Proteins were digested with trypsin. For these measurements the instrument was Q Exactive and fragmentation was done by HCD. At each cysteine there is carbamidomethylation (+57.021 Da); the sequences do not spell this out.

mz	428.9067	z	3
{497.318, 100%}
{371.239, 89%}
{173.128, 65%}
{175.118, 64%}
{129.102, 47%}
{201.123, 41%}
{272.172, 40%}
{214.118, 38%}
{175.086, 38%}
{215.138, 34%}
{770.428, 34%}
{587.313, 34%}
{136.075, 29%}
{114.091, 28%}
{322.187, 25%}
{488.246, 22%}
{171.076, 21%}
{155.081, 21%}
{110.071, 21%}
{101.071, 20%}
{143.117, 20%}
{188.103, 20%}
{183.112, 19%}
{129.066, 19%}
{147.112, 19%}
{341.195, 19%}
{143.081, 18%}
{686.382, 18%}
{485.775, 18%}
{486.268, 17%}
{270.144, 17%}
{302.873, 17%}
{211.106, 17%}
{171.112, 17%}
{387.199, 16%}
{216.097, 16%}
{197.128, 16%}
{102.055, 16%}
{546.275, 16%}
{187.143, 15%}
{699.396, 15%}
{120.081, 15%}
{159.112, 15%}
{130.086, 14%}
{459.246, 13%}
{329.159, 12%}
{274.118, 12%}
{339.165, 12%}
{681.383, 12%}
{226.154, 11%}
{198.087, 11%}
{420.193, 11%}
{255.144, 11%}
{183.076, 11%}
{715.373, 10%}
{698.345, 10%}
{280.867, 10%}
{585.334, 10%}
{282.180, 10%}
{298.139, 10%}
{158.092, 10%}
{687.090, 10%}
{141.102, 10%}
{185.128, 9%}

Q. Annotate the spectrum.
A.
ion	m/z
y1	175.118
y2	272.172
y4	497.318
y5	699.396
y6	770.428
y8^2	485.775
b2	216.097
y1-NH3	158.092
y2-NH3	255.144
b2-H2O	198.087
b3-NH3	298.139
a2	188.103
int. LAW[Oxidation]	387.199

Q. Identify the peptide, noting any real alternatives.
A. NTVSLAW[Oxidation]PKPR, probability 0.90

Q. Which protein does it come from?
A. Titin (Ttn, A2ASS6), residues 22768 to 22778.

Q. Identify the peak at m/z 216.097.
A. What appears at m/z 216.097 is b2, namely the first 2 residues (NT), charge 1+.

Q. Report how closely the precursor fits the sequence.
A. Against the calculated m/z of 428.9068, the error is -0.3 ppm.